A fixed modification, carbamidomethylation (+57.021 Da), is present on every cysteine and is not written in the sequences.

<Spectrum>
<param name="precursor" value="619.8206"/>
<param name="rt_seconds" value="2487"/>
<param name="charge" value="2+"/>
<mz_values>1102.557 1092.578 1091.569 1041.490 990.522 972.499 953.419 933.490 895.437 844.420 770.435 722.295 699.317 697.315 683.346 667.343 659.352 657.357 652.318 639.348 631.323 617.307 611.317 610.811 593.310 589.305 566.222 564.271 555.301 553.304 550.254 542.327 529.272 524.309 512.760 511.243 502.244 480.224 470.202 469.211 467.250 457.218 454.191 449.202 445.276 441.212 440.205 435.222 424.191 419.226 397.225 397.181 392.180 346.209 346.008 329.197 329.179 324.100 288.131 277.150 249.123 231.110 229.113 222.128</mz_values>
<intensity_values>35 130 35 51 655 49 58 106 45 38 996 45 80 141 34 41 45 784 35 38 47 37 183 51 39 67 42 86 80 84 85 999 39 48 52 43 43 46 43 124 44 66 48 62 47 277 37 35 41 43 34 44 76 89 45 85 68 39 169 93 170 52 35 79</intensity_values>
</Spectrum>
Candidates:
1) FTGYLDPVQAK (99%)
Molecular formula: C58H87N13O17
Calculated monoisotopic mass: 1237.6343 Da
Error: -6.2 ppm
Explained intensity: 72%
Backbone bonds with an ion: 8 of 10
Observed mass: 1237.627 Da
Ion assignments: 231.110 b2-H2O, 249.123 b2, 288.131 b3-H2O, 329.179 y6++, 346.209 y3, 392.180 int. YLD, 435.222 int. TGYL, 441.212 a4, 445.276 y4, 449.202 int. GYLD, 467.250 y8++, 469.211 b4, 542.327 y5, 564.271 b5-H2O, 610.811 p-H2O++, 611.317 p-NH3++, 639.348 y6-H2O, 657.357 y6, 697.315 b6, 770.435 y7, 933.490 y8, 972.499 y9-H2O, 990.522 y9, 1091.569 y10

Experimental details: Taxon: Mycobacterium phage Bxb1. Experimental condition: material: purified phage particles; extract: SDS lysate, S-trap tryptic digest. The proteins had been digested by trypsin. Spectra were acquired on timsTOF Pro 2.